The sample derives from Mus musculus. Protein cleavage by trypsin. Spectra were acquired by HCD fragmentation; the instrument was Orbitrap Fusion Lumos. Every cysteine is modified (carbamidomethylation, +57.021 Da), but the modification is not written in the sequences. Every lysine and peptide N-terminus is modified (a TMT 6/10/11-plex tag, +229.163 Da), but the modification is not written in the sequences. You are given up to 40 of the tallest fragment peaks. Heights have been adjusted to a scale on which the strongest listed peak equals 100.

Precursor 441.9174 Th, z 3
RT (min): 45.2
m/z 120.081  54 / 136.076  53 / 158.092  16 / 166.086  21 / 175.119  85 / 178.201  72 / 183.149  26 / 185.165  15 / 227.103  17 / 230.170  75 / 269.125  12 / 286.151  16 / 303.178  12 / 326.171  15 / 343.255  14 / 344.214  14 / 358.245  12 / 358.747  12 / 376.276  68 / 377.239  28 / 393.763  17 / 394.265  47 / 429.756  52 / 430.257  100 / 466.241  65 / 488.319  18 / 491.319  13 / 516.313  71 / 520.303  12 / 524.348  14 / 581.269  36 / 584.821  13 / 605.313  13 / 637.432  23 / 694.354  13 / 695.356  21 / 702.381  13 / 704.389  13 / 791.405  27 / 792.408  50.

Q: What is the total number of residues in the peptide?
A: Its length is 8 residues.

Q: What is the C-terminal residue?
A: Arginine, written R.

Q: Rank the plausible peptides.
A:
#1 FRPLDYQR (very strong)

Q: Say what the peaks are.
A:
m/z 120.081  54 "F immonium" / 136.076  53 "Y immonium" / 158.092  16 "y1-NH3" / 166.086  21 "n/a" / 175.119  85 "y1" / 178.201  72 "n/a" / 183.149  26 "n/a" / 185.165  15 "n/a" / 227.103  17 "n/a" / 230.170  75 "cleaved tag" / 269.125  12 "n/a" / 286.151  16 "y2-NH3" / 303.178  12 "y2" / 326.171  15 "int. PLD" / 343.255  14 "n/a" / 344.214  14 "n/a" / 358.245  12 "n/a" / 358.747  12 "n/a" / 376.276  68 "n/a" / 377.239  28 "b1" / 393.763  17 "n/a" / 394.265  47 "n/a" / 429.756  52 "b5++" / 430.257  100 "n/a" / 466.241  65 "y3" / 488.319  18 "n/a" / 491.319  13 "n/a" / 516.313  71 "b2-NH3" / 520.303  12 "n/a" / 524.348  14 "n/a" / 581.269  36 "y4" / 584.821  13 "n/a" / 605.313  13 "n/a" / 637.432  23 "n/a" / 694.354  13 "y5" / 695.356  21 "n/a" / 702.381  13 "n/a" / 704.389  13 "n/a" / 791.405  27 "y6" / 792.408  50 "n/a".

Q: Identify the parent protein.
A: Thiamine-triphosphatase (Thtpa, Q8JZL3), residues 201 to 208.